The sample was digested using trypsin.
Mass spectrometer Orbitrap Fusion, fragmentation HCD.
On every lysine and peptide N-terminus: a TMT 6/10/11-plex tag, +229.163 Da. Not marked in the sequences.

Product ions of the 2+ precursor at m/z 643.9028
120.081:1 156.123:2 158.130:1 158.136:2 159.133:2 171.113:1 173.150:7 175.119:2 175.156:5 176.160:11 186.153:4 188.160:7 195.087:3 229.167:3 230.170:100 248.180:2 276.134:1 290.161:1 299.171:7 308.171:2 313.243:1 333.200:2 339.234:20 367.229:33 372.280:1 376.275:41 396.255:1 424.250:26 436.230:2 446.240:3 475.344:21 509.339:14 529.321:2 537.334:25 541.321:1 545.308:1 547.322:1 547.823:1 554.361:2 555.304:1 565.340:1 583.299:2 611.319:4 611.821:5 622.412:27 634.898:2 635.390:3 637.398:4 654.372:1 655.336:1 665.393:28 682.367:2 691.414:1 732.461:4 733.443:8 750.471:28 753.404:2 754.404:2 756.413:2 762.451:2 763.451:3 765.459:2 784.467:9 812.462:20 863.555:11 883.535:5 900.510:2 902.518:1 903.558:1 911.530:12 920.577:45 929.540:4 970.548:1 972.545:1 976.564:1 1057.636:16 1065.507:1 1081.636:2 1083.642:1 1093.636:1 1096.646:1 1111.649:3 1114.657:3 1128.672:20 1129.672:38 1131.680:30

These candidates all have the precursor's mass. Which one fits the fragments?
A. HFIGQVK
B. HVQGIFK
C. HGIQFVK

The answer is HGIQFVK, option C. Tally of matched b and y ions: 6 for A, 4 for B and 13 for C.

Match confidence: 0.99
What each peak is: {"y1": 376.275, "y2": 475.344, "y3": 622.412, "y4": 750.471, "y5": 863.555, "y6": 920.577, "b1": 367.229, "b2": 424.250, "b3": 537.334, "b4": 665.393, "b4²⁺": 333.200, "b5": 812.462, "b6": 911.530, "y4-H2O": 732.461, "y4-NH3": 733.443, "y6-NH3": 903.558, "a1": 339.234, "a2": 396.255, "a3": 509.339, "a4": 637.398, "a5": 784.467, "a6": 883.535, "prec-H2O²⁺": 634.898, "prec-NH3²⁺": 635.390, "internal GI": 171.113, "internal QF": 276.134, "internal GIQ": 299.171, "internal GIQF": 446.240, "imm. F": 120.081, "cleaved tag": 230.170}